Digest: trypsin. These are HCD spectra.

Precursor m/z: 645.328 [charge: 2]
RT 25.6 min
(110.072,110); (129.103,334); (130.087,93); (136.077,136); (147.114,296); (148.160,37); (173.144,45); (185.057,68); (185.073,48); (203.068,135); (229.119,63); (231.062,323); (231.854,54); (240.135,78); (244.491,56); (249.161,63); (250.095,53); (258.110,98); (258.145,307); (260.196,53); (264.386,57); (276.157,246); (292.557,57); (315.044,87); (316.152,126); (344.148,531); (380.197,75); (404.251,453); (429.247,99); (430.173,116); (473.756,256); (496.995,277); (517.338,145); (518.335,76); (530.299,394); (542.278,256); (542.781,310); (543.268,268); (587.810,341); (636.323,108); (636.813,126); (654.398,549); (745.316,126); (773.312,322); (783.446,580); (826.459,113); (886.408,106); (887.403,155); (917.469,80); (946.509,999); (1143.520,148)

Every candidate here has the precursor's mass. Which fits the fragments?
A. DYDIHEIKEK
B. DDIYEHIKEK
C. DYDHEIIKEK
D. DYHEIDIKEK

Final answer: B, DDIYEHIKEK.

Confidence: 99%
Interpreted peaks: [(147.114, "y_1 +K"), (276.157, "y_2 +E"), (404.251, "y_3 +K"), (517.338, "y_4 +I"), (654.398, "y_5 +H"), (783.446, "y_6 +E"), (946.509, "y_7 +Y"), (473.756, "y_7++"), (530.299, "y_8++ +I"), (587.810, "y_9++ +D"), (231.062, "b_2 +DD"), (344.148, "b_3 +I"), (773.312, "b_6 +YEH"), (886.408, "b_7 +I"), (1143.520, "b_9 +KE"), (129.103, "y_1-H2O"), (130.087, "y_1-NH3"), (258.145, "y_2-H2O"), (203.068, "a_2"), (316.152, "a_3"), (745.316, "a_6"), (636.323, "p-H2O++"), (636.813, "p-NH3++"), (229.119, "internal-DI"), (380.197, "internal-EHI"), (430.173, "internal-YEH"), (110.072, "imm. H"), (136.077, "imm. Y")]